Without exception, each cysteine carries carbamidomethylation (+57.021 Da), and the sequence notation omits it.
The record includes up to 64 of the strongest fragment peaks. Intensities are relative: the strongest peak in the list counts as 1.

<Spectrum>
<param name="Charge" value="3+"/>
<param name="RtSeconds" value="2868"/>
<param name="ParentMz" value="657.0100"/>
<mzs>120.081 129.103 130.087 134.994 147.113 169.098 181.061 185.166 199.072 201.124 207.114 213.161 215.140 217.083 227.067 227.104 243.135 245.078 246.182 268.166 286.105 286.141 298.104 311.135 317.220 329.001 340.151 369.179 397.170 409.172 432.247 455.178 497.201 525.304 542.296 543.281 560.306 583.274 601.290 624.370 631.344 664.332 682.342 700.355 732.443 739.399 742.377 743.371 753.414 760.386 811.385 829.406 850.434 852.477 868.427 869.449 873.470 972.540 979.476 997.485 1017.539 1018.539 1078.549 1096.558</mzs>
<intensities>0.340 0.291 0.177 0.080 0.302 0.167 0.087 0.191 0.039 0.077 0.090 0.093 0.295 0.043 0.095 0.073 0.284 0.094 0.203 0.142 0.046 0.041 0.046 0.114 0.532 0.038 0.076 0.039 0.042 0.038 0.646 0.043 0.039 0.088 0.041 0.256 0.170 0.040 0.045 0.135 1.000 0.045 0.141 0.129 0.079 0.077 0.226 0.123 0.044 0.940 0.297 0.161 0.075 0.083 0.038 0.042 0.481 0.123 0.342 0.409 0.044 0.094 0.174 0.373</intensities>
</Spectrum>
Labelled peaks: y1 = 147.11; y2 = 246.18; y3 = 317.22; y4 = 432.25; y5 = 560.31; y6 = 631.34; y7 = 760.39; y8 = 873.47; y9 = 972.54; b2 = 245.08; b5 = 601.29; b6 = 700.36; b9 = 997.49; b10 = 1096.56; y1-H2O = 129.10; y1-NH3 = 130.09; y5-NH3 = 543.28; y7-H2O = 742.38; b2-H2O = 227.07; b3-H2O = 340.15; b4-H2O = 455.18; b5-H2O = 583.27; b6-H2O = 682.34; b7-H2O = 811.39; b9-H2O = 979.48; b10-H2O = 1078.55; a2 = 217.08; internal-PA = 169.10; internal-VI-CO = 185.17; internal-VI = 213.16; internal-IE-CO = 215.14; internal-EP = 227.10; internal-IE = 243.14; internal-PAV = 268.17; internal-N(deam)AV = 286.14
ID: EDLDKVEPAVIEAQN(deam)AVK, 99%
Chemical formula: C85H141N21O32
Explained intensity: 80%
Bond coverage: 12 of 17
Source protein: Cytoplasmic dynein 1 heavy chain 1 (DYNC1H1, Q14204)
Precursor neutral mass: 1968.008 Da
Order not fixed by the main ion series: E1-D2, L3-K5, E7-A9

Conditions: Organism of origin: Homo sapiens. Digestion of the proteins employed trypsin. For these spectra the fragmentation method was HCD.